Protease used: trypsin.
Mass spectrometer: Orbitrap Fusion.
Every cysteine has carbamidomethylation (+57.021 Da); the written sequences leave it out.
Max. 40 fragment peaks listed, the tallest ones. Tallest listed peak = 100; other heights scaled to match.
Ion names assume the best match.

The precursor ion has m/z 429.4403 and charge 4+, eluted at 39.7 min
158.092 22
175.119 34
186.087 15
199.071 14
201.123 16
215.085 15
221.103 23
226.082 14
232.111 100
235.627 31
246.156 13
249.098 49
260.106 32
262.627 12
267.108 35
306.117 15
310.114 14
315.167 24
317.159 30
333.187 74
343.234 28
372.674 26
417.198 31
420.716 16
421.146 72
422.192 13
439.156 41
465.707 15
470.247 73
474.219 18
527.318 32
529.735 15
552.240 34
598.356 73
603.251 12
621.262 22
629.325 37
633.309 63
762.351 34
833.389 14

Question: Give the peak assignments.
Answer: [(175.119, "y1 +R"), (246.156, "y2 +A"), (333.187, "y3 +S"), (470.247, "y4 +H"), (235.627, "y4^2+"), (633.309, "y5 +Y"), (317.159, "y5^2+"), (762.351, "y6 +E"), (833.389, "y7 +A"), (417.198, "y7^2+"), (474.219, "y8^2+ +N"), (267.108, "b2 +EH"), (439.156, "b4 +GD"), (552.240, "b5 +L"), (158.092, "y1-NH3"), (372.674, "y6-H2O^2+"), (465.707, "y8-NH3^2+"), (529.735, "y9-H2O^2+"), (249.098, "b2-H2O"), (306.117, "b3-H2O"), (421.146, "b4-H2O"), (621.262, "b6-H2O"), (186.087, "int NA"), (201.123, "int LS"), (310.114, "int HGD")]

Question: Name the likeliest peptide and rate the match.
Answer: EHGDLSENAEYHSAR (confidence 0.99)

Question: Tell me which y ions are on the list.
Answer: y1, y2, y3, y4, y5, y6, y7 and y8.

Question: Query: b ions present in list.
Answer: b2, b4 and b5.

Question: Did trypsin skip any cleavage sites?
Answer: Zero.